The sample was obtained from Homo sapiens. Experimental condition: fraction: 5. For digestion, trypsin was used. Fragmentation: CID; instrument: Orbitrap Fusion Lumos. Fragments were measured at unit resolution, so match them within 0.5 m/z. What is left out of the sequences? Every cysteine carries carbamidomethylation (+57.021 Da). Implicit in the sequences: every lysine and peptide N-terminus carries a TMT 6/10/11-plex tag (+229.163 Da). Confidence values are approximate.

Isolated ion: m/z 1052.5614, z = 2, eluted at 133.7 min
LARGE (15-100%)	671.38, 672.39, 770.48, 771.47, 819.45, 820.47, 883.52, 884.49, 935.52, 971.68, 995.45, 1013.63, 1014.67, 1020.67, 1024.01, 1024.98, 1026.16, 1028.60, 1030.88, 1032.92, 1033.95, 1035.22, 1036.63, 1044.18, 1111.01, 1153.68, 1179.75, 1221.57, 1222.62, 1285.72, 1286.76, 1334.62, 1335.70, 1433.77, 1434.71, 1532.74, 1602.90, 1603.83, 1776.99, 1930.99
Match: VVNEVLSTVDFVAPDDR [fairly confident, 90%]
Mods: only the fixed ones | Theoretical neutral mass: 2103.1051 Da | Precursor error: +1.5 ppm | Intensity explained: 35% | Bond coverage: 6 of 16 | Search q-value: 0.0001 | Protein's organism: Homo sapiens | Order taken from the database: V1-E4, S7-D10, V12-A13, P14-R17
Fragment annotation:
| m/z | ion |
|---|---|
| 672.39 | y(6) |
| 819.45 | y(7) +F |
| 1221.57 | y(11) |
| 1334.62 | y(12) +L |
| 1433.77 | y(13) +V |
| 671.38 | b(4) |
| 770.48 | b(5) +V |
| 883.52 | b(6) +L |
| 1285.72 | b(10) |
| 1602.90 | b(13) +FVA |
| 1153.68 | b(9)-NH3 |
| 771.47 | b(5) M+1 |
| 1434.71 | y(13) M+1 |